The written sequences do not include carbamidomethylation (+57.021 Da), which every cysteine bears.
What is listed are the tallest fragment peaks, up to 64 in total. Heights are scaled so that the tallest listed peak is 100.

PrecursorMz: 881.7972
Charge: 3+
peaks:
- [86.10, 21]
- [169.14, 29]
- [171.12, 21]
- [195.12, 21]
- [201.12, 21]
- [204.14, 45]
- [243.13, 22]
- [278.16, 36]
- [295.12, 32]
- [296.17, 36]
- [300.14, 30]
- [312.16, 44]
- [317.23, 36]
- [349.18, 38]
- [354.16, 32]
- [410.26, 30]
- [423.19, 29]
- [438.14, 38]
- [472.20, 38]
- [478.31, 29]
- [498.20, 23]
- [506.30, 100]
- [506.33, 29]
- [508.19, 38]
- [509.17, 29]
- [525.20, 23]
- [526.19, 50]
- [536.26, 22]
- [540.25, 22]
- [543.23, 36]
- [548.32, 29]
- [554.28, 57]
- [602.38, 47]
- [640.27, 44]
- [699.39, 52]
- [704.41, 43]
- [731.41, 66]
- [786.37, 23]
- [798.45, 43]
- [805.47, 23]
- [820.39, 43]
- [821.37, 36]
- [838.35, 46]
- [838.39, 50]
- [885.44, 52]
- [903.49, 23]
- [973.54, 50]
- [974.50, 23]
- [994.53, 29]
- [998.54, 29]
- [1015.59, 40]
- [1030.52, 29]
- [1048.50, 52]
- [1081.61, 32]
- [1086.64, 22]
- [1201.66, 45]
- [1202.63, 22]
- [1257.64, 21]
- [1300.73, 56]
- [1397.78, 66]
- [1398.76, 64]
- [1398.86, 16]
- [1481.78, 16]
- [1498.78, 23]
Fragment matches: y5 (602.38) | y6 +E (731.41) | y8 +EL (973.54) | y9 +L (1086.64) | y10 +D (1201.66) | y11 +V (1300.73) | y12 +P (1397.78) | y12 2+ (699.39) | y14 2+ +PT (798.45) | y16 2+ +PL (903.49) | b3 +NGQ (300.14) | b6 +GDA (543.23) | b7 +P (640.27) | b9 +PT (838.39) | b11 +PL (1048.50) | y13-NH3 (1481.78) | b6-H2O (525.20) | b6-NH3 (526.19) | b11-H2O (1030.52) | PVD internal (312.16) | PPTPL internal (506.30) | PVDLE internal (554.28) | immonium L/I (86.10)
Sequences that fit:
1) NGQGDAPPTPLPTPVDLELEWVLGK (strong, 90%)
Modifications: none | Explained intensity: 44% | Bonds covered: 12 of 24 | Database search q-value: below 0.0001 | From protein: Phosphoribosylformylglycinamidine synthase (PFAS, O15067) | Location: 611-635

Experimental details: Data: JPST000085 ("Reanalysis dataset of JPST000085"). The origin of the sample is Homo sapiens. Recorded for this sample: strain: 585A1 induced pluripotent stem cell line; material: cells. Cleaved with trypsin. Instrument used: TripleTOF 5600.